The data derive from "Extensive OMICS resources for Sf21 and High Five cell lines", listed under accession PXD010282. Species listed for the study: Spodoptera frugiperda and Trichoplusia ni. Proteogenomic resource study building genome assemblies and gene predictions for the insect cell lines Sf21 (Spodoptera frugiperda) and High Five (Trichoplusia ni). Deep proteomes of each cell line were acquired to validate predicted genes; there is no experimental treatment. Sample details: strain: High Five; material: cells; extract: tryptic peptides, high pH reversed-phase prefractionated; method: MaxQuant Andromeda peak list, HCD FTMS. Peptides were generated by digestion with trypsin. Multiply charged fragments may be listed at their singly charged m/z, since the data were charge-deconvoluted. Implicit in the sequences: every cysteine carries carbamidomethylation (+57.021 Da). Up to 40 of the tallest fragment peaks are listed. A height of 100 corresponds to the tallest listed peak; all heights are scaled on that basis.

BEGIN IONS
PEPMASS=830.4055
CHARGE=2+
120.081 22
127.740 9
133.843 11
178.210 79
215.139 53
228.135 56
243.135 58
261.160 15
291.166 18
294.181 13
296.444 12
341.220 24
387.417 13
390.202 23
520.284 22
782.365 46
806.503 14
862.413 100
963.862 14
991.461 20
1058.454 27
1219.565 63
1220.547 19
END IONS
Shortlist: {"ELFLVEM(+15.99)PEDFFK": "98%"}
Mods: oxidation on M7
Molecular formula: C79H114N14O23S
Monoisotopic mass: 1658.7902 Da
Backbone bonds with an ion: 6 of 12
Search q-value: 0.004
Precursor neutral mass: 1658.796 Da
Peaks accounted for: 120.08 -> imm(F) | 215.14 -> a_2 | 243.14 -> b_2 | 261.16 -> LF internal | 294.18 -> y_2 | 390.20 -> b_3 | 782.37 -> y_6 | 1058.45 -> y_8 | 1219.57 -> b_10